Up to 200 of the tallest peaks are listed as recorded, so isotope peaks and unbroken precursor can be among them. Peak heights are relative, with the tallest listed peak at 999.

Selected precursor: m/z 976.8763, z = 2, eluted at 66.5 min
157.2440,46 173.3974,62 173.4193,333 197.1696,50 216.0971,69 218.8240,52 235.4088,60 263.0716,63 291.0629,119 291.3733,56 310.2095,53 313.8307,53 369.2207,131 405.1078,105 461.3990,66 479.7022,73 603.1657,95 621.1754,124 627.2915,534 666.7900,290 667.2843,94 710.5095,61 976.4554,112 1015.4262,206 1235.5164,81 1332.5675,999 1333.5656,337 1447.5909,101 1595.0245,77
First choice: C(cm)ENTDPGYNC(cm)LPC(cm)PPR 0.99
Modified residues: carboxymethylation on C1, carboxymethylation on C10 and carboxymethylation on C13; Theoretical neutral mass: 1951.7386 Da; Precursor error: -0.3 ppm; Explained intensity: 72%; Backbone bonds with an ion: 8 of 15; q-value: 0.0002; Measured neutral mass: 1951.738 Da; Residues the ladder does not order: C1-E2, G7-Y8, N9-L11, P12-C13, P14-R16
Assigned peaks:
- y3, 369.2207
- y5, 627.2915
- y8, 1015.4262
- y10, 1235.5164
- y11, 1332.5675
- y11(2+), 666.7900
- y12, 1447.5909
- b2, 291.0629
- b3, 405.1078
- b5, 621.1754
- b5-18, 603.1657
- a2, 263.0716
- NT internal, 216.0971
- y11 M+1, 1333.5656

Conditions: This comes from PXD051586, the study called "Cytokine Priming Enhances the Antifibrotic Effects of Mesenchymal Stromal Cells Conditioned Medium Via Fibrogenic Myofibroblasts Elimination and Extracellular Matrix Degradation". The analysed material came from Homo sapiens. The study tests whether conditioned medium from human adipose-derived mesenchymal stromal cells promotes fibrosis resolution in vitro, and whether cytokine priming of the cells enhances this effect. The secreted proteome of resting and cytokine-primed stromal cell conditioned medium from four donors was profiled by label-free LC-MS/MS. Experimental condition: strain: adipose-derived mesenchymal stromal cells; material: conditioned medium; treatment: none (resting); extract: proteins retained on 3 kDa filter. The digest was prepared with trypsin. The data come from Orbitrap Fusion.